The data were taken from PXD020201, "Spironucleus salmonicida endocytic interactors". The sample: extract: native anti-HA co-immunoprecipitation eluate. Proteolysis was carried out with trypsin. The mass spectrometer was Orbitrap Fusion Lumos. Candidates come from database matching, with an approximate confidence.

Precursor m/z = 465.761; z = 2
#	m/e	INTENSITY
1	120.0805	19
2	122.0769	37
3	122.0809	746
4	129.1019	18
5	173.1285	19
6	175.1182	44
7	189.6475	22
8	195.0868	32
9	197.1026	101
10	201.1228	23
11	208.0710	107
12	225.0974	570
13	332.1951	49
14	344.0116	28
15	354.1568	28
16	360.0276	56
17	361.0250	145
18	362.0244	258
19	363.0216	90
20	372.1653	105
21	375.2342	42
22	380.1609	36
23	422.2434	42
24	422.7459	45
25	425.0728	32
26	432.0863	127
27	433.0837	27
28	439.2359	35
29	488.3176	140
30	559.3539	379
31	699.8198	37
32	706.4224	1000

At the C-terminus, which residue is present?
R = arginine.

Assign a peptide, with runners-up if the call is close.
1. SHFAILSR	firm

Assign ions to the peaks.
120.08 [imm(F)], 173.13 [internal LS-CO], 175.12 [y1], 197.10 [a2], 201.12 [internal LS], 225.10 [b2], 332.20 [internal FAI], 354.16 [b3-H2O], 372.17 [b3], 375.23 [y3], 422.24 [y7^2], 422.75 [y7^2 13C], 488.32 [y4], 559.35 [y5], 706.42 [y6]

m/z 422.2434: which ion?
That's y7^2 at m/z 422.2434, in other words the last 7 residues (HFAILSR), charge 2+.